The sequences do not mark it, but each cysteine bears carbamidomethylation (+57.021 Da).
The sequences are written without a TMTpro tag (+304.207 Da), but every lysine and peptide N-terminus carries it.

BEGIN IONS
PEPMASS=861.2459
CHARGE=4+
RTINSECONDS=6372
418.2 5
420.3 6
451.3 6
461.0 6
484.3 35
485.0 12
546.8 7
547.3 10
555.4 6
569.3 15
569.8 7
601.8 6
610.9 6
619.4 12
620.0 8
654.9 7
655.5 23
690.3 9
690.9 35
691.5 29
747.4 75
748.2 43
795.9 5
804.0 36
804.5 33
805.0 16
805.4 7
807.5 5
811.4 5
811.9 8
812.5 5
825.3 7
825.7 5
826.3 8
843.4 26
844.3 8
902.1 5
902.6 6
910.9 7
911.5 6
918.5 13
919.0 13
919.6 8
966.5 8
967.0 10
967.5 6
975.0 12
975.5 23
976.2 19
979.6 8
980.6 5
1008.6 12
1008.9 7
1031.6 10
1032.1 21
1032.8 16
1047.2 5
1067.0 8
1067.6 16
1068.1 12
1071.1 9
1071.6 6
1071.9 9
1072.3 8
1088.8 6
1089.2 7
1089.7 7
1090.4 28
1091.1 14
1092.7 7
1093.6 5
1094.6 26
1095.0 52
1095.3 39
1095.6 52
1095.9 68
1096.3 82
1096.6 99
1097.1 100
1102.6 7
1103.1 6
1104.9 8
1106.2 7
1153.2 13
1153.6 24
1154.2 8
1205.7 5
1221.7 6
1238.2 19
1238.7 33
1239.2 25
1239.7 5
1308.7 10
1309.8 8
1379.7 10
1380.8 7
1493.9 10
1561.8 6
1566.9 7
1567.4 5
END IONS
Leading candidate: DKDGITAALLLTELASELKEQDR [0.99]
Elemental formula: C132[13C]21H260N32[15N]6O49
Precursor mass error: -0.1 ppm
Bonds covered: 15 of 22
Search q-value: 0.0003
Residues the ladder does not order: K2-D3, G4-I5, L11-T12, E13-L14, S16-E17, Q21-R23
Fragment annotation:
747.4  b9++ or y10++
804.0  b10++
484.3  b3++
1153.6  y18++
655.5  b7++
1238.2  y20++
569.3  b5++ or y12-H2O+++
918.5  y13++
975.0  y14++
1008.6  y22+++
1379.7  y9
1308.7  y8
1493.9  b9
547.3  y4
1031.6  y15++
690.3  y9++
811.9  y11++
979.6  y5
1067.0  y16++
620.0  b6++
1092.7  y6
420.3  b1
980.6  y5 isotope
418.2  y3
1093.6  y6 isotope

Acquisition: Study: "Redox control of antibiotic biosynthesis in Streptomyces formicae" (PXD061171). Taxonomy: Streptomyces formicae. Peptides were produced with trypsin as the protease. The peptide ions were fragmented by CID; the mass spectrometer was Orbitrap Eclipse. Low-resolution MS/MS; allow 0.5 m/z on fragment masses.